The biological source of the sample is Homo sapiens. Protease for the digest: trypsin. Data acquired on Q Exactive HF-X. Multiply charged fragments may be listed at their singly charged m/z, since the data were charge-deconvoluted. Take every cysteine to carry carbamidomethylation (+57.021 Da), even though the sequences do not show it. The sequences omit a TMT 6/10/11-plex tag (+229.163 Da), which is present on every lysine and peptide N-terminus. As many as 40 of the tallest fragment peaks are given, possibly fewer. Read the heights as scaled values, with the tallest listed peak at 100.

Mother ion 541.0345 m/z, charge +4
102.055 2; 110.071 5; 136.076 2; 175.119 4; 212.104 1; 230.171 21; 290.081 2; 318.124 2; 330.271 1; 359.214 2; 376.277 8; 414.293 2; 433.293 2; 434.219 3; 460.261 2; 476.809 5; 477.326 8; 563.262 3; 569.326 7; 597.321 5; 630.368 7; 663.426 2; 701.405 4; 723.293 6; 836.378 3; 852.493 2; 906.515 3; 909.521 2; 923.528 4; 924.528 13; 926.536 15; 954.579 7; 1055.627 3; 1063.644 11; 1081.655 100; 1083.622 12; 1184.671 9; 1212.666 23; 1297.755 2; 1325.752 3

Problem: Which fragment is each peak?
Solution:
mz,ion
102.06,E immonium
110.07,H immonium
175.12,y1
230.17,intact tag
318.12,y2-NH3
359.21,b1
434.22,y3
460.26,b2
563.26,y4
569.33,a3
597.32,b3
723.29,y5
836.38,y6
954.58,b4
1055.63,a5
1083.62,b5
1184.67,a6
1212.67,b6
1297.76,a7
1325.75,b7

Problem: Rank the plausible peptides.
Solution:
* ETHKEEILCEVCR: 99%

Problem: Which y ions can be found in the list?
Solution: y1, y3, y4, y5 and y6.

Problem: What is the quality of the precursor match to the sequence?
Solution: Theory gives m/z 541.0341; the error is then +0.7 ppm.

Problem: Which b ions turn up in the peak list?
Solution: b1, b2, b3, b4, b5, b6 and b7.